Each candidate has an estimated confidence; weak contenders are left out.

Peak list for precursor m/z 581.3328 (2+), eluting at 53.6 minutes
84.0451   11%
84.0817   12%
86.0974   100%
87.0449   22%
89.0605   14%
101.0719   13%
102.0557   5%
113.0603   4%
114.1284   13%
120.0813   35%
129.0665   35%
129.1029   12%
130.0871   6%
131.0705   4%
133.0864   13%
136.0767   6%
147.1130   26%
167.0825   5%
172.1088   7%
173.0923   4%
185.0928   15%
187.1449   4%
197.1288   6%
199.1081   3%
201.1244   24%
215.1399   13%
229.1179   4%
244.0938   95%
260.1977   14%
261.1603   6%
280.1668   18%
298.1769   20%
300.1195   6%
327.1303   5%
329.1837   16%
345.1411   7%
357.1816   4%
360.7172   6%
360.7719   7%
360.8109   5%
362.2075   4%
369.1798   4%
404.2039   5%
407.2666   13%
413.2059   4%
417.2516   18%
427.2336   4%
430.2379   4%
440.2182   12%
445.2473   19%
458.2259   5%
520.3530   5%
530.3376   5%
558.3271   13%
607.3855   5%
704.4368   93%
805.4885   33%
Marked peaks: 147.1130: y1 +K, 260.1977: y2 +L, 407.2666: y3 +F, 520.3530: y4 +L, 607.3855: y5 +S, 704.4368: y6 +P, 805.4885: y7 +T, 129.0665: b2 +AG, 244.0938: b3 +D, 357.1816: b4 +L, 458.2259: b5 +T, 129.1029: y1-H2O, 130.0871: y1-NH3, 440.2182: b5-H2O, 101.0719: a2, 329.1837: a4, 167.0825: internal-PS-H2O, 185.0928: internal-PS, 187.1449: internal-LT-CO, 197.1288: internal-LT-H2O, 199.1081: internal-TP, 201.1244: internal-SL, 215.1399: internal-LT, 229.1179: internal-DL, 261.1603: internal-LF, 280.1668: internal-PSL-H2O, 298.1769: internal-PSL, 445.2473: internal-PSLF, 558.3271: internal-PSLFL, 84.0817: K-NH3 immonium, 86.0974: L/I immonium, 120.0813: F immonium
ID: AGDLTPSLFLK
Conf.: 0.99
Modified residues: none
Formula: C54H88N12O16
Theoretical neutral mass: 1160.6441 Da
Matched intensity: 78%
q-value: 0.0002
Protein match: Mitochondrial substrate carrier family protein N (mcfN, Q54BF6)
Taxon: Dictyostelium discoideum
Observed mass: 1160.651 Da

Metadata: The sample was taken from Dictyostelium discoideum. The study identifies the PripA-TbcrA complex acting as a Rab GAP cascade during macropinosome maturation in Dictyostelium. Proteins bound to PripA-GFP were pulled down with anti-GFP beads, separated by SDS-PAGE, and each lane was cut into three slices for LC-MS/MS. Cleavage enzyme: trypsin. For these measurements the instrument was Q Exactive and fragmentation was done by HCD.